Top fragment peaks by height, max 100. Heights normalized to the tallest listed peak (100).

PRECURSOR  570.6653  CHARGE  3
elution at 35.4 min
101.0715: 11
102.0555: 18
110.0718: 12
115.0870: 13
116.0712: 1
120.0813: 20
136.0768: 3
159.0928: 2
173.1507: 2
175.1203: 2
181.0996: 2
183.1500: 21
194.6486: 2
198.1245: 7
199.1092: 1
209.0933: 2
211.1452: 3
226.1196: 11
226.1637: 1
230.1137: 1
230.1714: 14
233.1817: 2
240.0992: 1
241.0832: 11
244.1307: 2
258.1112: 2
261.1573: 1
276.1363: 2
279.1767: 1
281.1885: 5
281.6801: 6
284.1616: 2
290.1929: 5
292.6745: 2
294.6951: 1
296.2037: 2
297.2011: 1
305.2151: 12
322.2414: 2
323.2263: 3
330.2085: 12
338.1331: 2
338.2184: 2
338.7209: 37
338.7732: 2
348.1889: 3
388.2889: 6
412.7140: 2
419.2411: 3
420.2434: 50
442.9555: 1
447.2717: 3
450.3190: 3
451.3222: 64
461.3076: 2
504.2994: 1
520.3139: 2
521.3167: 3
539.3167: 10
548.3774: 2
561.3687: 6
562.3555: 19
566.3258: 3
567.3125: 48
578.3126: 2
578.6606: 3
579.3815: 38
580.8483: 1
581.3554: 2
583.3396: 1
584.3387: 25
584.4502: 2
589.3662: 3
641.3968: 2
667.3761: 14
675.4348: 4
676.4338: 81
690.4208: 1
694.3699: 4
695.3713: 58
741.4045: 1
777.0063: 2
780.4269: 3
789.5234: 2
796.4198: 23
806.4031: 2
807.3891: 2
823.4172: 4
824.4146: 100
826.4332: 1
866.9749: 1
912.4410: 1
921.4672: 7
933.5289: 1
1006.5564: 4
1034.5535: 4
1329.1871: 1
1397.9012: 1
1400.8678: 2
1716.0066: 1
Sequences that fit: {"[TMTpro]-DFQEPLPQK[TMTpro]": 0.99}
Modifications: a TMTpro tag on the N-terminus and a TMTpro tag on K9; Molecular formula: C66[13C]14H126N14[15N]4O22; Precursor error: +5.6 ppm; Share of listed intensity explained: 78%; Cleavages seen: 8 of 8; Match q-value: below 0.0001; Species: Mus musculus
Peak annotations: {"101.0715": "immonium Q", "102.0555": "immonium E", "120.0813": "immonium F", "183.1500": "internal-PL-CO", "198.1245": "internal-PQ-CO", "211.1452": "internal-PL", "226.1196": "internal-PQ", "226.1637": "y1(2+)", "230.1137": "internal-QE-CO", "240.0992": "internal-QE-H2O", "258.1112": "internal-QE", "276.1363": "internal-FQ", "281.6801": "y2-NH3(2+)", "290.1929": "y2(2+)", "305.2151": "whole tag", "330.2085": "y3-NH3(2+)", "338.7209": "y3(2+)", "420.2434": "b1", "451.3222": "y1", "539.3167": "a2", "561.3687": "y2-H2O", "562.3555": "y2-NH3", "567.3125": "b2", "579.3815": "y2", "667.3761": "a3", "676.4338": "y3", "695.3713": "b3", "789.5234": "y4", "796.4198": "a4", "806.4031": "b4-H2O", "807.3891": "b4-NH3", "824.4146": "b4", "921.4672": "b5", "1006.5564": "a6", "1034.5535": "b6"}

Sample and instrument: Sample source (organism): Mus musculus. Sample details: material: medial prefrontal cortex. For digestion, trypsin was used. Instrument = Orbitrap Fusion Lumos.